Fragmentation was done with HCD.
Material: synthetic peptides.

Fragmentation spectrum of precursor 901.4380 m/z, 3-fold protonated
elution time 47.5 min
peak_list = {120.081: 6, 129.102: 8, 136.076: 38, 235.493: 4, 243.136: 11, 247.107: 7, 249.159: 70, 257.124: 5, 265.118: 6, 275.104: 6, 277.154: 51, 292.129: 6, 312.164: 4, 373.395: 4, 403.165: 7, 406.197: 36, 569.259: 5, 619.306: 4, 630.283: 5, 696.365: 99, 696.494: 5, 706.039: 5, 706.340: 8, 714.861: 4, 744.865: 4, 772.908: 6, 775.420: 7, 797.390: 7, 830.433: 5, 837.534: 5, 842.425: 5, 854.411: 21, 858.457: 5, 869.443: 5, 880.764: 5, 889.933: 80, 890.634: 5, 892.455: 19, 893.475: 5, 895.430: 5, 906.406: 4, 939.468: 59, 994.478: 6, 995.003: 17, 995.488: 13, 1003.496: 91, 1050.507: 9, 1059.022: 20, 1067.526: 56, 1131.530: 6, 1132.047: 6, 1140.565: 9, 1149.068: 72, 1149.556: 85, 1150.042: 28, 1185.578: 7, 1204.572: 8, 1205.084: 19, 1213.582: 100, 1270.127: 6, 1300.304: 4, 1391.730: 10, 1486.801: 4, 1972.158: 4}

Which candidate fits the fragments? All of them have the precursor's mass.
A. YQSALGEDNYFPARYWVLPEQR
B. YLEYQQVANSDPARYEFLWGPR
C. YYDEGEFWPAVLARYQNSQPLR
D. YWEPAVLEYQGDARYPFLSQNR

Answer: B

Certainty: 0.99
Annotated peaks: Imm-F = 120.081 | Imm-Y = 136.076 | int. LE = 243.136 | a2 = 249.159 | int. QQ = 257.124 | b2 = 277.154 | int. YQ = 292.129 | y3-17 = 312.164 | b3 = 406.197 | b4 = 569.259 | y11^2 = 696.365 | y12-18^2 = 744.865 | y6 = 775.420 | y13^2 = 797.390 | y14^2 = 854.411 | y15^2 = 889.933 | precursor-18^3 = 895.430 | y16^2 = 939.468 | y17-18^2 = 994.478 | b8 = 995.488 | y17^2 = 1003.496 | y8-17 = 1050.507 | y18-17^2 = 1059.022 | y8 = 1067.526 | y19-17^2 = 1140.565 | y19^2 = 1149.068 | y20-18^2 = 1204.572 | y20-17^2 = 1205.084 | y20^2 = 1213.582 | y21^2 = 1270.127 | y11 = 1391.730